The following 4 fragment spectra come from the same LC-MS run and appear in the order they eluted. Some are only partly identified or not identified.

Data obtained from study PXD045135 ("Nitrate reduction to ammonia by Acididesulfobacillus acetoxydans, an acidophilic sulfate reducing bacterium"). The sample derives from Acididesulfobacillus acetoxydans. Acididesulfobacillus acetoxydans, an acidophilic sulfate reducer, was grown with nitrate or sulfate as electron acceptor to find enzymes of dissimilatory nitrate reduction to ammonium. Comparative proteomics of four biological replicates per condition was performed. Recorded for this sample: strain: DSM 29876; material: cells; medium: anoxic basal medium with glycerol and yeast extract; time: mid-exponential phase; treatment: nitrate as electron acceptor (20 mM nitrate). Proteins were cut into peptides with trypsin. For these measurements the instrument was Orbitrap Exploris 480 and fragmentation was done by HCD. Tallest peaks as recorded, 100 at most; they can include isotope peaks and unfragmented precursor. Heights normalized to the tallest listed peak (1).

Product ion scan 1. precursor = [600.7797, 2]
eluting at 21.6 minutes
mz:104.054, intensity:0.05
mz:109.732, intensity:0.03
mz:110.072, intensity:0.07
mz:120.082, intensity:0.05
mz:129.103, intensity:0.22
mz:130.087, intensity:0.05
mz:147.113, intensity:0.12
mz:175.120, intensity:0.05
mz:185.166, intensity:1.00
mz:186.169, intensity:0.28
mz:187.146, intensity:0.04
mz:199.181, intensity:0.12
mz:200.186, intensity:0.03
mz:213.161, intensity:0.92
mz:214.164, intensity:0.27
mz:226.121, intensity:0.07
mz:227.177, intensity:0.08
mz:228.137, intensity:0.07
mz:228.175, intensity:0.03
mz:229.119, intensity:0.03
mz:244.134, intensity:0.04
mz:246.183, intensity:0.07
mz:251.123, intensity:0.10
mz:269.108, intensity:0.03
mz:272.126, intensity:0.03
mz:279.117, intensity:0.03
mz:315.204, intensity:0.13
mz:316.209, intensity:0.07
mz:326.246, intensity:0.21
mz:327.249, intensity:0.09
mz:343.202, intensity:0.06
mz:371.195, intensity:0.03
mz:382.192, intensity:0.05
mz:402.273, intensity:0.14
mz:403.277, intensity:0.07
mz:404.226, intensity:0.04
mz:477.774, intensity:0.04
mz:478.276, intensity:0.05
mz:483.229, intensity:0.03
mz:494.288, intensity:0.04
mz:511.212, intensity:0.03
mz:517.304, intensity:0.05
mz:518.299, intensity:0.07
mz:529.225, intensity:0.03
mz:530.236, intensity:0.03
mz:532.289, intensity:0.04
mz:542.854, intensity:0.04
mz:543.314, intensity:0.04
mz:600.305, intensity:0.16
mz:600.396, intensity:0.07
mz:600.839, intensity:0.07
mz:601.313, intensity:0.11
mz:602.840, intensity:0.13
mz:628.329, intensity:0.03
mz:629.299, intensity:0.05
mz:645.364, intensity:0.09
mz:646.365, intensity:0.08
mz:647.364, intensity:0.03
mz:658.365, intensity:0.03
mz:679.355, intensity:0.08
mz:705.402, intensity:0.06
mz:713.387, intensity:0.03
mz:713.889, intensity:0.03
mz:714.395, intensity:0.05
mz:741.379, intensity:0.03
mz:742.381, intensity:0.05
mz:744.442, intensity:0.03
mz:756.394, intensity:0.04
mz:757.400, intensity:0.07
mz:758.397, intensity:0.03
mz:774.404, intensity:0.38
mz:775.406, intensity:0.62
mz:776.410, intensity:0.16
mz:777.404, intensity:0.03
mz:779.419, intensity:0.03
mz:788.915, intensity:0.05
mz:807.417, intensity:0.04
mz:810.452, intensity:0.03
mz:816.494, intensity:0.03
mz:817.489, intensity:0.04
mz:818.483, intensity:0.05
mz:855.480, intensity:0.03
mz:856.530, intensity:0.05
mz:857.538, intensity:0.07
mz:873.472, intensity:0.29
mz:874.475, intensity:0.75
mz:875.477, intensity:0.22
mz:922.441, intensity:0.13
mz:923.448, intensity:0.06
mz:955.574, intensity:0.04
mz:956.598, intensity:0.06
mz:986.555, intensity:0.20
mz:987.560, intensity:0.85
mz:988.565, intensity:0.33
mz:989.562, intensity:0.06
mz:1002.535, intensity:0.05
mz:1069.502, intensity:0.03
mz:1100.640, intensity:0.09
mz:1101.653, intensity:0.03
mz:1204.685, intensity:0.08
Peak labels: 922.441 = y(8), 251.123 = a(2), 679.355 = y(6), 923.448 = y(8) 13C, 104.054 = imm M, 120.082 = imm F, 175.120 = y(1), 532.289 = y(5), 404.226 = y(4), 807.417 = y(7), 1069.502 = y(9), 279.117 = b(2)
Proposed peptide: MFDQFQAASR (0.90)
Share of listed intensity explained: 6%
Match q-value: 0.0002
Protein: DNA helicase-like protein (DEACI_0032, A0A8S0WR66)
Likely also present: VLLVEQDGVVK (2+), giving 147.113 = y(1), 213.161 = b(2), 246.183 = y(2), 326.246 = b(3), 402.273 = y(4), 645.364 = y(6), 774.404 = y(7), 873.472 = y(8), 986.555 = y(9)

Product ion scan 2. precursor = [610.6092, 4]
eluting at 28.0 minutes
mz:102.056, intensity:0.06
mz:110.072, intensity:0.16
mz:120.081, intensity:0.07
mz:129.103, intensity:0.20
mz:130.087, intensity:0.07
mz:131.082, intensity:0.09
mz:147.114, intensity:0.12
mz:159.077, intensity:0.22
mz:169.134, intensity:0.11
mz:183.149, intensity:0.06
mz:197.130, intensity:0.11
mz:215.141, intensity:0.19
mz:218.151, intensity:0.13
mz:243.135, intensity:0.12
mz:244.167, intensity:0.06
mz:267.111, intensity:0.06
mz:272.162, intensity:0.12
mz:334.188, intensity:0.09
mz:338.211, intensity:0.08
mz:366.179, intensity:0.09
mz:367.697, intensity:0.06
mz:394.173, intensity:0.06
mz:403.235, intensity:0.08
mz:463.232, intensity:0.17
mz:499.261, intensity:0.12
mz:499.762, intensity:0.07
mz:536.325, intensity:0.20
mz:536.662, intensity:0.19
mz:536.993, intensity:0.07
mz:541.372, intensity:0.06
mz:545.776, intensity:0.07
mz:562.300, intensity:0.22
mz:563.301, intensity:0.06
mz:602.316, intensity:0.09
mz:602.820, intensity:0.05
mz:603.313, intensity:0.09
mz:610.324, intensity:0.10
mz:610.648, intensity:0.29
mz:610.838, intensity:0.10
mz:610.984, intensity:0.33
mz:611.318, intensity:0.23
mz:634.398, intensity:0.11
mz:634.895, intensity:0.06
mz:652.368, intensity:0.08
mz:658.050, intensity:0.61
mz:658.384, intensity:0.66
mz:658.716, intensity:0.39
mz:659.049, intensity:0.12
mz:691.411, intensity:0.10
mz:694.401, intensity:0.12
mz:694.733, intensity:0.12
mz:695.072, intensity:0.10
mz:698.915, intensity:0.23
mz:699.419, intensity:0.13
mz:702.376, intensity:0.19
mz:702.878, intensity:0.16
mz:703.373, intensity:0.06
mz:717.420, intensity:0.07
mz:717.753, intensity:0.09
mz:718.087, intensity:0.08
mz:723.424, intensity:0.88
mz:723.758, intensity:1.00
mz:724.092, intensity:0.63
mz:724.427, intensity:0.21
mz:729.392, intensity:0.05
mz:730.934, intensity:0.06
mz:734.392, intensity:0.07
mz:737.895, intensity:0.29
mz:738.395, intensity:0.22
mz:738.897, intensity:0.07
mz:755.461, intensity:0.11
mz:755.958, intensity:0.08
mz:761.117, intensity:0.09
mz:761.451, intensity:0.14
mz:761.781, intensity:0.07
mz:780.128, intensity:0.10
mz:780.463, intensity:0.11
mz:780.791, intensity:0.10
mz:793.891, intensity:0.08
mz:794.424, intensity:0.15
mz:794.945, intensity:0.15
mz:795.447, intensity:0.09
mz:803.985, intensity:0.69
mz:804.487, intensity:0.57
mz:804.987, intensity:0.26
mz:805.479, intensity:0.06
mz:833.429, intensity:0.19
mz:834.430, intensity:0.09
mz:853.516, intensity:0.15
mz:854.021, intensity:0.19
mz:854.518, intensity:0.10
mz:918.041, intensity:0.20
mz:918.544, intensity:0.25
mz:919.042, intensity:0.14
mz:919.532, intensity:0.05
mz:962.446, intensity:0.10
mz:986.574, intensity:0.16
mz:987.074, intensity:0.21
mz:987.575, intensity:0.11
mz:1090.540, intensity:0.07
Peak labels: 723.758 = y(19)^3 13C, 723.424 = y(19)^3, 803.985 = y(14)^2, 658.384 = y(17)^3 13C, 724.092 = y(19)^3 13C2, 658.050 = y(17)^3, 804.487 = y(14)^2 13C, 658.716 = y(17)^3 13C2, 804.987 = y(14)^2 13C2, 918.544 = y(16)^2 13C, 698.915 = y(12)^2, 562.300 = internal-PVHEV, 159.077 = b(2), 724.427 = y(19)^3 13C3, 987.074 = y(17)^2 13C, 536.325 = y(14)^3, 918.041 = y(16)^2, 129.103 = y(1)-H2O, 854.021 = y(15)^2 13C, 536.662 = y(14)^3 13C, 463.232 = internal-PVHE, 986.574 = y(17)^2, 110.072 = imm H, 853.516 = y(15)^2, 761.451 = y(20)^3 13C, 919.042 = y(16)^2 13C2, 699.419 = y(12)^2 13C, 218.151 = y(2), 659.049 = y(17)^3 13C3, 272.162 = b(3), 147.114 = y(1), 634.398 = y(11)^2, 169.134 = internal-PV-CO, 755.461 = y(13)^2, 987.575 = y(17)^2 13C2, 197.130 = internal-PV, 780.463 = y(21)^3 13C, 780.128 = y(21)^3, 854.518 = y(15)^2 13C2, 780.791 = y(21)^3 13C2, 131.082 = a(2), 761.117 = y(20)^3, 334.188 = internal-PVH, 366.179 = internal-VHE, 755.958 = y(13)^2 13C, 734.392 = b(7), 130.087 = y(1)-NH3, 536.993 = y(14)^3 13C2, 761.781 = y(20)^3 13C2, 634.895 = y(11)^2 13C, 244.167 = a(3), 563.301 = internal-PVHEV 13C, 367.697 = b(7)^2, 267.111 = internal-HE, 541.372 = y(5), 102.056 = imm E
Proposed peptide: TGIPVHEVPLEEALKREPLLAK (0.99)
Share of listed intensity explained: 70%
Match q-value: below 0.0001
Protein: glycerol-3-phosphate dehydrogenase (DEACI_1301, A0A8S0W2E3)
Likely also present: ELIATVLKETEAEQQK (3+), giving 243.135 = b(2), 403.235 = y(3), 603.313 = y(5), 962.446 = y(8), 1090.540 = y(9)

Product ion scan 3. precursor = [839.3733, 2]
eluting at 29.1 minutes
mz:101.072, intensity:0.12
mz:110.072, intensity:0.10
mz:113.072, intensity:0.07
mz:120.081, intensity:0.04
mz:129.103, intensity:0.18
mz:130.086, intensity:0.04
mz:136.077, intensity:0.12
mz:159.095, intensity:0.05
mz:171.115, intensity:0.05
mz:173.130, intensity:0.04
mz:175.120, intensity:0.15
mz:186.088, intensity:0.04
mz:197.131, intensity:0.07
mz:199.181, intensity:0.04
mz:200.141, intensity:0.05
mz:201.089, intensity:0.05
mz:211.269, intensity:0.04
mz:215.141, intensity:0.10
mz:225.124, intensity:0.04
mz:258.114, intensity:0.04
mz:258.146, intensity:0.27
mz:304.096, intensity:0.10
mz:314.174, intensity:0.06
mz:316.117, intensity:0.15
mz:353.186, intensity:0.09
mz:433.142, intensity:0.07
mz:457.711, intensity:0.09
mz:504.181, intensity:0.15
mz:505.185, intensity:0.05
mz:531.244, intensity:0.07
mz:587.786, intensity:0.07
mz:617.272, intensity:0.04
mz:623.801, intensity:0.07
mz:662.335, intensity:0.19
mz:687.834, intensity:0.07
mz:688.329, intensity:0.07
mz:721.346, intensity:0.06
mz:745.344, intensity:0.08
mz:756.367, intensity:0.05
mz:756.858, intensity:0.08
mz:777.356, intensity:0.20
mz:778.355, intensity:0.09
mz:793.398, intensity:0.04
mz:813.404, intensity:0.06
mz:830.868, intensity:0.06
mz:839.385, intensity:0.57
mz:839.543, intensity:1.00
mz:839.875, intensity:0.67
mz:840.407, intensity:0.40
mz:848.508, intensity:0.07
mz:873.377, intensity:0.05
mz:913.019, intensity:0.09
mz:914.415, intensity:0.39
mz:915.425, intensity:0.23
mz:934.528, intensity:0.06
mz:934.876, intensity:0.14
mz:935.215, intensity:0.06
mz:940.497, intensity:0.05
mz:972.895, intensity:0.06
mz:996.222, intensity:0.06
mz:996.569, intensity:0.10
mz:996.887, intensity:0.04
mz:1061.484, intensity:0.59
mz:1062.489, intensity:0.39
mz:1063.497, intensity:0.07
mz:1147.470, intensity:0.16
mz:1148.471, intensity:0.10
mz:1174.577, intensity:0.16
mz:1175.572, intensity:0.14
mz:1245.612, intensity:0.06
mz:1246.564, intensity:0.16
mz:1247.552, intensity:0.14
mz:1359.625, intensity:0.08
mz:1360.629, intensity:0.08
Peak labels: 1061.484 = y(8), 914.415 = y(7), 1062.489 = y(8) 13C, 915.425 = y(7) 13C, 777.356 = y(6), 662.335 = y(5), 1174.577 = y(9), 504.181 = b(5), 316.117 = internal-DEA, 175.120 = y(1), 1175.572 = y(9) 13C, 110.072 = imm H, 304.096 = b(3), 457.711 = y(7)^2, 778.355 = y(6) 13C, 745.344 = y(12)^2, 1063.497 = y(8) 13C2, 687.834 = y(11)^2, 688.329 = y(11)^2 13C, 433.142 = b(4), 531.244 = y(8)^2, 587.786 = y(9)^2, 830.868 = precursor-NH3^2, 1245.612 = y(10), 314.174 = internal-EAI, 159.095 = imm W, 505.185 = b(5) 13C, 201.089 = internal-EA, 617.272 = b(6), 120.081 = imm F
Proposed peptide: GMDEAIFHDTEAWR (0.99)
Share of listed intensity explained: 41%
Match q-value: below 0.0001
Protein: Cytosolic protein (DEACI_0978, A0A8S0W9E1)

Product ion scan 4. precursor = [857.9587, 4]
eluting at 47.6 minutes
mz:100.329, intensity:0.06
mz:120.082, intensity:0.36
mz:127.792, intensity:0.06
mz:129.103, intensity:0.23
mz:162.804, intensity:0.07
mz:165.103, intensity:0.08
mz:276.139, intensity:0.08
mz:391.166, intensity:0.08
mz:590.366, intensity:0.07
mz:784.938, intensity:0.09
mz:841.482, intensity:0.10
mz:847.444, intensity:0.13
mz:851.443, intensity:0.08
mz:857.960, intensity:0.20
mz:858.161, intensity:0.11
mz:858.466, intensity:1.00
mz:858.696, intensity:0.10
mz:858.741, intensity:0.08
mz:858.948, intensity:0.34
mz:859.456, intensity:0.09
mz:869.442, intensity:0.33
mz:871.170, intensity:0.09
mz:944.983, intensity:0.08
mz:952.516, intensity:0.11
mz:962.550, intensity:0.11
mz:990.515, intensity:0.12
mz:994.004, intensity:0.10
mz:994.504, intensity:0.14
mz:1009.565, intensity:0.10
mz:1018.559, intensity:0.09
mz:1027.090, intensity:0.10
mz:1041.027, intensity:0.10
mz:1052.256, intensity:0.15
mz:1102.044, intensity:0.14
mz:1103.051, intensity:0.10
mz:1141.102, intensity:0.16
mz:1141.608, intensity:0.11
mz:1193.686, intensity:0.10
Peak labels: 120.082 = imm F, 129.103 = y(1)-H2O, 962.550 = y(17)^2, 1193.686 = y(11), 841.482 = y(15)^2, 1009.565 = y(9), 784.938 = y(14)^2, 276.139 = b(2), 391.166 = b(3)
Proposed peptide: FQDALKQQGMTEQELLDFLALYQKVSTGVK (0.60)